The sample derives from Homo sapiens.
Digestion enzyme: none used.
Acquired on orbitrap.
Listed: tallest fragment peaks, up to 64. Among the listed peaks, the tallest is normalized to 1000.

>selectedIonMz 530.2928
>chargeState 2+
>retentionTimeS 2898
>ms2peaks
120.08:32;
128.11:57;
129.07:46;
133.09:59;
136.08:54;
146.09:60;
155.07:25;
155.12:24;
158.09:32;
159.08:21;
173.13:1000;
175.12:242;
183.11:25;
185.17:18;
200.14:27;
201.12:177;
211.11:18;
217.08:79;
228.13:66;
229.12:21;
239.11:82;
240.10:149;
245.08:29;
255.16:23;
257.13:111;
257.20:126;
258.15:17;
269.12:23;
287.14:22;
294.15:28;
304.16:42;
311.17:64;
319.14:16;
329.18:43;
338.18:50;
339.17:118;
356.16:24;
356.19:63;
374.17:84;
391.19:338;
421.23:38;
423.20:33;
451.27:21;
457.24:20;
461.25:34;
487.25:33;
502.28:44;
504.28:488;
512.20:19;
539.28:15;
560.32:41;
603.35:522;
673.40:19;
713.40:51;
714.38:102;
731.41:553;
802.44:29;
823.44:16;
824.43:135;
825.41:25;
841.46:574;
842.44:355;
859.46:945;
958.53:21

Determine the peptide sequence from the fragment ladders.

A precursor at m/z 530.2928 with charge 2+ means a neutral mass of 1058.571 Da.

y series, read from the C-terminus, beginning at water plus a proton (19.018):
y1 175.12: +156.10 = R
y2 304.16: +129.04 = E
y3 391.19: +87.03 = S
y4 504.28: +113.09 = L/I
y5 603.35: +99.07 = V
y6 731.41: +128.06 = Q
y7 859.46: +128.05 = Q
y8 958.53: +99.07 = V
Interval from the last y ion to the full peptide (MH+): 101.05 = T

b ladder (N-terminus first), start = proton (1.007):
b2 201.12: +200.11 = tentatively L/I + S, or T + V, order unknown
b3 329.18: +128.06 = Q
b4 457.24: +128.06 = Q

The assignment is TVQQVISER, and calculation gives its mass as 1058.572 Da. The ladders do not distinguish L from I.

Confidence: 0.99
Peak labels: 173.13 (a2), 859.46 (y7), 841.46 (y7-H2O), 731.41 (y6), 603.35 (y5), 504.28 (y4), 842.44 (y7-NH3), 391.19 (y3), 175.12 (y1), 201.12 (b2), 257.13 (internal-QQ), 714.38 (y6-NH3), 374.17 (y3-NH3), 217.08 (internal-SE), 228.13 (internal-VQ), 311.17 (b3-H2O), 356.19 (internal-VQQ), 713.40 (y6-H2O), 329.18 (b3), 304.16 (y2), 421.23 (y7-H2O^2), 487.25 (y4-NH3), 158.09 (y1-NH3), 200.14 (internal-VQ-CO), 183.11 (b2-H2O), 287.14 (y2-NH3), 958.53 (y8), 457.24 (b4), 539.28 (b5-NH3)